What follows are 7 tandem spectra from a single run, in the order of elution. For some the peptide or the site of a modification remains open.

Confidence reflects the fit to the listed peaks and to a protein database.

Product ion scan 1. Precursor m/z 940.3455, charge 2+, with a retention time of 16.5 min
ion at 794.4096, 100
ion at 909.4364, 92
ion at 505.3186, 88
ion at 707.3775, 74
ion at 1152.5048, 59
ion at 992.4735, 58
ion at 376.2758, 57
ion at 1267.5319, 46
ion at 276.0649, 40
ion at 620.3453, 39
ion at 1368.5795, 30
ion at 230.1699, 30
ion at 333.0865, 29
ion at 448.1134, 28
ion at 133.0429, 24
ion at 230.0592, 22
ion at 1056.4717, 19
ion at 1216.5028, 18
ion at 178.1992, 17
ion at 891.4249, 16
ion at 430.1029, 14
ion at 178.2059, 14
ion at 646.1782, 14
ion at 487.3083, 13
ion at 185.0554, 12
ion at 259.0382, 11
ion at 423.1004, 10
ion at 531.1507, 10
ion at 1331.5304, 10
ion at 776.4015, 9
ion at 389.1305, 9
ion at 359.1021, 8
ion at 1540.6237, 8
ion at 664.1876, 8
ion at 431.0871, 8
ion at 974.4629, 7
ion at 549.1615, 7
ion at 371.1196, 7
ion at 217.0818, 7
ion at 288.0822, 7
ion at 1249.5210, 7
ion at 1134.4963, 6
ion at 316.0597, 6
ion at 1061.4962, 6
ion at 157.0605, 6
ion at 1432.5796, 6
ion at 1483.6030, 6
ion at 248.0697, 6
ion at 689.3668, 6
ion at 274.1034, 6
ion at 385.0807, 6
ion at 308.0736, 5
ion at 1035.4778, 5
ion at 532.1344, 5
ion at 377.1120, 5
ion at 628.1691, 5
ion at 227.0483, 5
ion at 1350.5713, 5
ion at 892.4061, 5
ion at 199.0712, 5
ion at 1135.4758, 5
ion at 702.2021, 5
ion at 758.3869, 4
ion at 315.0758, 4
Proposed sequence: C(+57.02)DGDTDC(+57.02)M(+15.99)DSSDEK(+229.16) - 99%
Monoisotopic mass: 1878.6757 Da
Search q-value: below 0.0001
Measured neutral mass: 1878.676 Da
Residues whose order the peaks leave open: C1-D2
Ions assigned: a1 = 133.0429, int(DT-H2O) = 199.0712, int(DT) = 217.0818, cleaved tag = 230.1699, a2 = 248.0697, int(GDT) = 274.1034, b2 = 276.0649, int(DGD) = 288.0822, int(C(+57.02)M(+15.99)) = 308.0736, b3-H2O = 315.0758, b3 = 333.0865, int(TDC(+57.02)-H2O) = 359.1021, y1 = 376.2758, int(TDC(+57.02)) = 377.1120, int(DGDT) = 389.1305, int(DC(+57.02)M(+15.99)) = 423.1004, b4-H2O = 430.1029, b4 = 448.1134, y2-H2O = 487.3083, y2 = 505.3186, b5-H2O = 531.1507, b5 = 549.1615, y3 = 620.3453, b6-H2O = 646.1782, b6 = 664.1876, y4-H2O = 689.3668, y4 = 707.3775, y5-H2O = 776.4015, y5 = 794.4096, y6-H2O = 891.4249, y6-NH3 = 892.4061, y6 = 909.4364, y7-CH4SO = 992.4735, y7 = 1056.4717, y8-CH4SO = 1152.5048, y8 = 1216.5028, y9-CH4SO = 1267.5319, y9 = 1331.5304, y10-CH4SO = 1368.5795, y10 = 1432.5796, y11-CH4SO = 1483.6030, y12-CH4SO = 1540.6237

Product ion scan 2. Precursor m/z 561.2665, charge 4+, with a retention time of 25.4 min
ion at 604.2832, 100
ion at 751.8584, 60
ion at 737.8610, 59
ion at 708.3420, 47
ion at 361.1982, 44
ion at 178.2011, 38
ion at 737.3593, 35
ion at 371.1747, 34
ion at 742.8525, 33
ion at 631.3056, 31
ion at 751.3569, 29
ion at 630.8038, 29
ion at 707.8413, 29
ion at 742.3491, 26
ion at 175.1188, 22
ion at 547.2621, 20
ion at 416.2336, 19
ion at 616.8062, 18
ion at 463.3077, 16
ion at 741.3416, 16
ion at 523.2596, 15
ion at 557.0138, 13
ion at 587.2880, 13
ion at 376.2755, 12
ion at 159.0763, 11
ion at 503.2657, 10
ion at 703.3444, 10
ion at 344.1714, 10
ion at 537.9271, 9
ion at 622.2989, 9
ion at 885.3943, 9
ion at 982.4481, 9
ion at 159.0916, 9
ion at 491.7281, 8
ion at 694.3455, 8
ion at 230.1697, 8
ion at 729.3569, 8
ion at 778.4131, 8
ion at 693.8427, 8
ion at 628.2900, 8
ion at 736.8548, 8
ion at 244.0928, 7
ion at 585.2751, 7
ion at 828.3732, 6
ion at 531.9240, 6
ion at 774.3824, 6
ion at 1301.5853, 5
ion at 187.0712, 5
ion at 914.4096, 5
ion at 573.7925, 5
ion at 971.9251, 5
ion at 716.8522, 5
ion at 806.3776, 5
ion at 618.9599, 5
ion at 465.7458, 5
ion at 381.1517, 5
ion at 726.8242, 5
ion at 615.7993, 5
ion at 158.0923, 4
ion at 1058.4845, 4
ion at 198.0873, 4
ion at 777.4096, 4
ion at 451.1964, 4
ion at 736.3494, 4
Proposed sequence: (+229.16)-ADSEAARN(+0.98)QSPGSHGGEWR - 98%
Monoisotopic mass: 2241.0362 Da
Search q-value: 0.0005
Measured neutral mass: 2241.037 Da
Residues whose order the peaks leave open: A1-D2, E4-A5, G16-E17
Ions assigned: y1-NH3 = 158.0923, int(GE-CO) = 159.0763, Imm-W = 159.0916, y1 = 175.1188, int(GE) = 187.0712, cleaved tag = 230.1697, int(N(+0.98)Q) = 244.0928, y2-NH3 = 344.1714, y2 = 361.1982, y6^2 = 371.1747, int(HGGE) = 381.1517, b2 = 416.2336, b7^2 = 465.7458, y9^2 = 491.7281, b3 = 503.2657, b8^2 = 523.2596, y4 = 547.2621, p-NH3^4 = 557.0138, b9^2 = 587.2880, y5 = 604.2832, b10^2 = 630.8038, b10^2 iso1 = 631.3056, b5 = 703.3444, b12^2 = 707.8413, b12^2 iso1 = 708.3420, y6 = 741.3416, b13-H2O^2 = 742.3491, b13-H2O^2 iso1 = 742.8525, b13^2 = 751.3569, b6 = 774.3824, y7 = 828.3732, y8 = 885.3943, y9 = 982.4481

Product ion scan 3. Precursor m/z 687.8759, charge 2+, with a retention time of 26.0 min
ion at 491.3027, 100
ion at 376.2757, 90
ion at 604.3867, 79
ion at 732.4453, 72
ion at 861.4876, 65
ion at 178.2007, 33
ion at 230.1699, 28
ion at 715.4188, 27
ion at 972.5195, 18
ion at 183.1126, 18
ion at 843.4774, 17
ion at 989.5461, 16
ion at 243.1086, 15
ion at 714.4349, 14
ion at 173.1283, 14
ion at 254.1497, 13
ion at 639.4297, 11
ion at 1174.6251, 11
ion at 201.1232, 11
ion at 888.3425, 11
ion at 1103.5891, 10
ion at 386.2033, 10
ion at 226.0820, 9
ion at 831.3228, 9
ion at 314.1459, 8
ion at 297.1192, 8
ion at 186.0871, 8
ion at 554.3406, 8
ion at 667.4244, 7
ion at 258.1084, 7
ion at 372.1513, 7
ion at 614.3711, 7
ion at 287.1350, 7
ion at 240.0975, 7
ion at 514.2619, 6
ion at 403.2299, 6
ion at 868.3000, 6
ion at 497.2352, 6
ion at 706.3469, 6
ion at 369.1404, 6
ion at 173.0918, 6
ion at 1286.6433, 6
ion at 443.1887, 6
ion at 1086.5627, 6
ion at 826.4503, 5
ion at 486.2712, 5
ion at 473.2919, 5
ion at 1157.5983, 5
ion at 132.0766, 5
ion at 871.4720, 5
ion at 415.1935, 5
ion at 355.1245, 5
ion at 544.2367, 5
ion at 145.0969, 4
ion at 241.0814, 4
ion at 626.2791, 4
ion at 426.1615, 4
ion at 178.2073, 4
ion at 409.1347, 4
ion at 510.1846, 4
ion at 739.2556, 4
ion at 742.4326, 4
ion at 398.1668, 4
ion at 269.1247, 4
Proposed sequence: VTANQEQIDK(+229.16) - 99%
Monoisotopic mass: 1373.7353 Da
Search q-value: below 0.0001
Measured neutral mass: 1373.737 Da
Residues whose order the peaks leave open: V1-T2
Ions assigned: int(TA-CO) = 145.0969, int(TA) = 173.0918, a2 = 173.1283, b2-H2O = 183.1126, int(AN) = 186.0871, b2 = 201.1232, cleaved tag = 230.1699, int(QE-H2O) = 240.0975, int(NQ) = 243.1086, b3-H2O = 254.1497, int(QE) = 258.1084, int(TAN-H2O) = 269.1247, int(TAN) = 287.1350, int(ANQ) = 314.1459, int(NQE) = 372.1513, y1 = 376.2757, b4 = 386.2033, int(TANQ) = 415.1935, int(ANQE) = 443.1887, y2-H2O = 473.2919, y6-H2O^2 = 486.2712, y2 = 491.3027, b5-NH3 = 497.2352, b5 = 514.2619, y3 = 604.3867, b6-NH3 = 626.2791, y4-H2O = 714.4349, y4-NH3 = 715.4188, y4 = 732.4453, y5-H2O = 843.4774, y5 = 861.4876, y6-NH3 = 972.5195, y6 = 989.5461, y7-NH3 = 1086.5627, y7 = 1103.5891, y8-NH3 = 1157.5983, y8 = 1174.6251

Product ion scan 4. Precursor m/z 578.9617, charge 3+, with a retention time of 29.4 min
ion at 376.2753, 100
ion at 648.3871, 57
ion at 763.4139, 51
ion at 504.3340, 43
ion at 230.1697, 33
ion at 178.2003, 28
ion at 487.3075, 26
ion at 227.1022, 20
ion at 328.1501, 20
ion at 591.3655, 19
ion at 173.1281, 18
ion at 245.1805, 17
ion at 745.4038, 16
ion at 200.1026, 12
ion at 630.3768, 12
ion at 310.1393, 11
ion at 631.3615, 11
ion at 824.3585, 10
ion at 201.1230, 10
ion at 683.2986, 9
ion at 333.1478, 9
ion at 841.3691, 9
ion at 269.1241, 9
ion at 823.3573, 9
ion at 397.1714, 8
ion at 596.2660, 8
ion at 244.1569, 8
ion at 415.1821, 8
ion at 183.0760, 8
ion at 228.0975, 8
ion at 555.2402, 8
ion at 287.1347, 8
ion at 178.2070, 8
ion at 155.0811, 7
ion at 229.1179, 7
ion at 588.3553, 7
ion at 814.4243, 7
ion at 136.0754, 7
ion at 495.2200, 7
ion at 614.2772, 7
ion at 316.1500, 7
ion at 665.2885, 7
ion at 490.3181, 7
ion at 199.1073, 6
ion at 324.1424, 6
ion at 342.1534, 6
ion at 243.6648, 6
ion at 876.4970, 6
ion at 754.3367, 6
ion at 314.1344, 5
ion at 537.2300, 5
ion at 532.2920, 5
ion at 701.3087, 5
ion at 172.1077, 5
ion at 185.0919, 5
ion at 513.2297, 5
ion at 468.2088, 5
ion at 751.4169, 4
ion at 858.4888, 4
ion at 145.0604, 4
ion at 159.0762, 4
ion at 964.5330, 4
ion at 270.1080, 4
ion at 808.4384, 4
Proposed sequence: QASPETSASLDGSQK(+229.16) - 99%
Monoisotopic mass: 1733.8635 Da
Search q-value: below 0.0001
Measured neutral mass: 1733.863 Da
Residues whose order the peaks leave open: Q1-A2, P4-E5, A8-S9
Ions assigned: int(GS) = 145.0604, int(AS) = 159.0762, a2 = 172.1077, int(SL-CO) = 173.1281, b2-NH3 = 183.0760, int(SP) = 185.0919, int(PE-CO) = 199.1073, b2 = 200.1026, int(SL) = 201.1230, int(PE) = 227.1022, int(LD) = 229.1179, cleaved tag = 230.1697, y2-NH3^2 = 244.1569, b3-H2O = 269.1241, b3-NH3 = 270.1080, b3 = 287.1347, int(PET-H2O) = 310.1393, int(SPE) = 314.1344, int(SLD) = 316.1500, int(PET) = 328.1501, y1 = 376.2753, int(SPET) = 415.1821, y2-NH3 = 487.3075, b5-H2O = 495.2200, y2 = 504.3340, b5 = 513.2297, y3 = 591.3655, b6-H2O = 596.2660, b6 = 614.2772, y4-H2O = 630.3768, y4-NH3 = 631.3615, y4 = 648.3871, b7-H2O = 683.2986, b7 = 701.3087, y5-H2O = 745.4038, b8-H2O = 754.3367, y5 = 763.4139, b9-H2O = 841.3691, y6-H2O = 858.4888, y6 = 876.4970

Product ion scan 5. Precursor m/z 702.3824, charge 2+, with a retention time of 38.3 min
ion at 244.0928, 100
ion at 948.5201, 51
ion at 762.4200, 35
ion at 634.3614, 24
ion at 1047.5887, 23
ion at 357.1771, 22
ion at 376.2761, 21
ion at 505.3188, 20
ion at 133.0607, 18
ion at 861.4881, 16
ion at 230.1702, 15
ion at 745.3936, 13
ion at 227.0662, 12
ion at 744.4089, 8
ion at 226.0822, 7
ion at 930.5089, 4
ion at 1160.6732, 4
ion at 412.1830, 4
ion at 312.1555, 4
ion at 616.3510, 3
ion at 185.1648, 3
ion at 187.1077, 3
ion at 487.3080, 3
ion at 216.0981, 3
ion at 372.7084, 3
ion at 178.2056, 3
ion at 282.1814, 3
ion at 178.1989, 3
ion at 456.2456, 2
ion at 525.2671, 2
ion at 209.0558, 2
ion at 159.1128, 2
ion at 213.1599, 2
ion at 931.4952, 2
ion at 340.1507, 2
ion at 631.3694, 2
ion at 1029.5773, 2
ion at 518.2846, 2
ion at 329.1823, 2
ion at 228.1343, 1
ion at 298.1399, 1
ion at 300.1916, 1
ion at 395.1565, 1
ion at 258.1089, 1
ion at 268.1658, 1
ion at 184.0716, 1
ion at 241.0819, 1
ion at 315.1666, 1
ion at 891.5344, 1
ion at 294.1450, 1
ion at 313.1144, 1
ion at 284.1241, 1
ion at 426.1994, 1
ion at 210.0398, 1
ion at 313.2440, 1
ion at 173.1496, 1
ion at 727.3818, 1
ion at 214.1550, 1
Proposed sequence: DQIVSVQEEK(+229.16) - 99%
Monoisotopic mass: 1402.7507 Da
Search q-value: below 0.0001
Measured neutral mass: 1402.750 Da
Residues whose order the peaks leave open: D1-Q2
Ions assigned: int(VS-CO) = 159.1128, int(IV-CO) = 185.1648, int(VS) = 187.1077, int(IV) = 213.1599, a2 = 216.0981, b2-H2O = 226.0822, b2-NH3 = 227.0662, int(VQ) = 228.1343, cleaved tag = 230.1702, b2 = 244.0928, int(QE) = 258.1089, int(IVS-H2O) = 282.1814, int(IVS) = 300.1916, int(SVQ) = 315.1666, a3 = 329.1823, b3-NH3 = 340.1507, b3 = 357.1771, y1 = 376.2761, b4 = 456.2456, y2-H2O = 487.3080, y2 = 505.3188, b5-H2O = 525.2671, y3-H2O = 616.3510, y3 = 634.3614, y4-H2O = 744.4089, y4-NH3 = 745.3936, y4 = 762.4200, y5 = 861.4881, y6-H2O = 930.5089, y6-NH3 = 931.4952, y6 = 948.5201, y7-H2O = 1029.5773, y7 = 1047.5887, y8 = 1160.6732

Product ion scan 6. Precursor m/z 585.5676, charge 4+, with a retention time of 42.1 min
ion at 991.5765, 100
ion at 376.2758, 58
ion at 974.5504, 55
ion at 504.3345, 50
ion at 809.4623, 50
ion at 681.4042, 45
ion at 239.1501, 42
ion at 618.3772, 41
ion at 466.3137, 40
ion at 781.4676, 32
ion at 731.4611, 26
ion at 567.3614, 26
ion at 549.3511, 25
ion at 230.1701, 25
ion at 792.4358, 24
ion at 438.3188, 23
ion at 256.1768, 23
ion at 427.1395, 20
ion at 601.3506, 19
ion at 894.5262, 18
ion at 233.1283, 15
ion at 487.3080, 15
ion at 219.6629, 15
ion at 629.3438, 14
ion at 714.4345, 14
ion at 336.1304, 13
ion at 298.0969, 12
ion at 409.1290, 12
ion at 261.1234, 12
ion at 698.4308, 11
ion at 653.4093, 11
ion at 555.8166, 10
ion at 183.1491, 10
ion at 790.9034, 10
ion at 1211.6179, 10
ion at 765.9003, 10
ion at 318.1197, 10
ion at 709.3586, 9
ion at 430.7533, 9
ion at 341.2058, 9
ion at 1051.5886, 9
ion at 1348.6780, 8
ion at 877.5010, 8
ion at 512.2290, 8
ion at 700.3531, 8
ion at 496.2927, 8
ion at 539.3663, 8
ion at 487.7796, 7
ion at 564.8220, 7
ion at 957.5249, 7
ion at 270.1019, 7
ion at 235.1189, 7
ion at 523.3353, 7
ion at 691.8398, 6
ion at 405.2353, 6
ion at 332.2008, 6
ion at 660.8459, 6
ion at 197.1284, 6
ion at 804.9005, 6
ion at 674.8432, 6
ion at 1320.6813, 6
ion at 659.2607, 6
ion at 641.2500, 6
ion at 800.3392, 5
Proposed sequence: VRPITNQIEC(+57.02)HPYLNQK(+229.16) - 99%
Monoisotopic mass: 2338.2419 Da
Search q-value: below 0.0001
Measured neutral mass: 2338.241 Da
Residues whose order the peaks leave open: V1-R2, P3-I4
Ions assigned: cleaved tag = 230.1701, int(PY-CO) = 233.1283, int(HP) = 235.1189, b2-NH3 = 239.1501, b2 = 256.1768, int(PY) = 261.1234, int(C(+57.02)H-CO) = 270.1019, int(C(+57.02)H) = 298.0969, b6-H2O^2 = 332.2008, b6^2 = 341.2058, y1 = 376.2758, b7^2 = 405.2353, int(EC(+57.02)H-H2O) = 409.1290, int(EC(+57.02)H) = 427.1395, a4 = 438.3188, b4 = 466.3137, y2-NH3 = 487.3080, y6-NH3^2 = 487.7796, y6^2 = 496.2927, y2 = 504.3345, a5 = 539.3663, b5-H2O = 549.3511, y7^2 = 564.8220, b5 = 567.3614, y3-NH3 = 601.3506, y3 = 618.3772, a6 = 653.4093, b11^2 = 674.8432, b6 = 681.4042, y9-H2O^2 = 700.3531, y9^2 = 709.3586, y4-NH3 = 714.4345, y4 = 731.4611, y10^2 = 765.9003, a7 = 781.4676, b7-NH3 = 792.4358, b13^2 = 804.9005, b7 = 809.4623, y5-NH3 = 877.5010, y5 = 894.5262, y6-NH3 = 974.5504, y6 = 991.5765, b9 = 1051.5886, b10 = 1211.6179, a11 = 1320.6813, b11 = 1348.6780

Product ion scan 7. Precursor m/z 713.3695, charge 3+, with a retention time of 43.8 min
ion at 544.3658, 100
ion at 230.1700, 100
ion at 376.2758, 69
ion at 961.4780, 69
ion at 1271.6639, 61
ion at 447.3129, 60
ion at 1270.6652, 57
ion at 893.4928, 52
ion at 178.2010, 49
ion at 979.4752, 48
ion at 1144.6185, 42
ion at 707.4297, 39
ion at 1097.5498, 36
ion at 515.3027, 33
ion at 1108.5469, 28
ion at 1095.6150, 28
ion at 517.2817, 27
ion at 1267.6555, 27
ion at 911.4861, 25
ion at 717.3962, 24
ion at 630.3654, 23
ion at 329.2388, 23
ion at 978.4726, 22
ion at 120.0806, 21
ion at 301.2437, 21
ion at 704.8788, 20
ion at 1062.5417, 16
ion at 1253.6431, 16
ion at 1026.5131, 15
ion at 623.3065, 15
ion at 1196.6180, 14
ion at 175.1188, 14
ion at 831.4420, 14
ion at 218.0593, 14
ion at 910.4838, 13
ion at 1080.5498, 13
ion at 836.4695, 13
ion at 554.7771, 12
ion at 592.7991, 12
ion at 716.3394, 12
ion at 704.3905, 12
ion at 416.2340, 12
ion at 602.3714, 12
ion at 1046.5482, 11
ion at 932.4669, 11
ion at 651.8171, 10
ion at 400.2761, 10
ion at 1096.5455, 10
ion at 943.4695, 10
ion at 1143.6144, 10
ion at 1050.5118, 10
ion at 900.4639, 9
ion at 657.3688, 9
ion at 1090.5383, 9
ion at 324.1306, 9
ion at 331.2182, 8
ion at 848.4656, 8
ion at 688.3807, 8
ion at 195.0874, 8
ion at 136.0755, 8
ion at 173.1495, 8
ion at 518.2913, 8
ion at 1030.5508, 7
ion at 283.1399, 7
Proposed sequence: none found
Measured neutral mass: 2137.087 Da

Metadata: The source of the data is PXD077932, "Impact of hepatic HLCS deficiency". The sample derives from Mus musculus. The sample: run type: fraction series; material: liver; genotype: Hlcs floxed; time: 24 h fasted; tmt mix: eGFP-injected control and iCre-injected Hlcs liver knockout; fraction: 14. Protease for the digest: trypsin. Measured on Orbitrap Fusion Lumos (HCD).